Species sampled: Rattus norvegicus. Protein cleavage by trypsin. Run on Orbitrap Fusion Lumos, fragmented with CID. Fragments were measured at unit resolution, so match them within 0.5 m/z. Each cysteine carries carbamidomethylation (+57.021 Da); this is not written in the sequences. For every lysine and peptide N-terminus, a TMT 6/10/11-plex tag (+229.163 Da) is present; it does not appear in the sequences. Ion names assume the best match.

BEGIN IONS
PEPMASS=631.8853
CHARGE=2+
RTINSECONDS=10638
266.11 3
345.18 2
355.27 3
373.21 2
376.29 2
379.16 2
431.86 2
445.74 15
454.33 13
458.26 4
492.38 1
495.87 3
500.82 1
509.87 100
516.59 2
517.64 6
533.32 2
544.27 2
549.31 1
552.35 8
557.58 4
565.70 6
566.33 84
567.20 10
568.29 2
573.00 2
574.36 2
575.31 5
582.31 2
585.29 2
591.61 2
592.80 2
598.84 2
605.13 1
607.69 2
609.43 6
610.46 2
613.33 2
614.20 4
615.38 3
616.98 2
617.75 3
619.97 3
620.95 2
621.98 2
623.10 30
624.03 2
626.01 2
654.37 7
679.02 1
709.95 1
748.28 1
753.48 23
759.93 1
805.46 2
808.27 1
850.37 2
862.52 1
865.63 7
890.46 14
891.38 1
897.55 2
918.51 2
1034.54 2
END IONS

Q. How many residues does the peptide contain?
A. A total of 9 residues.

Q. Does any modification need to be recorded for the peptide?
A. No.

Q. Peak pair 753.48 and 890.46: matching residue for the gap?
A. The interval measures 136.98 and matches histidine (H), residue mass 137.06.

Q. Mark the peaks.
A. 609.43 (y(5)), 805.46 (y(7) +PV), 458.26 (b(2) +DI), 654.37 (b(4) +PV), 753.48 (b(5) +V), 890.46 (b(6) +H), 445.74 (b(6)^2+), 509.87 (b(7)^2+ +Q), 566.33 (b(8)^2+ +L), 623.10 (parent-H2O^2+), 610.46 (y(5) isotope), 891.38 (b(6) isotope)

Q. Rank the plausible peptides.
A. DIPVVHQLL
Confidence: 0.99
Close rivals: none

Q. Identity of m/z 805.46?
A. The ion observed at m/z 805.46 is y(7). It represents the last 7 residues (PVVHQLL), charge 1+.

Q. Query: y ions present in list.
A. y5 and y7.

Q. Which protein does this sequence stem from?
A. Glycylpeptide N-tetradecanoyltransferase 1 (Nmt1, Q8K1Q0), residues 345 to 353.

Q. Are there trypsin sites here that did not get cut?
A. It has none.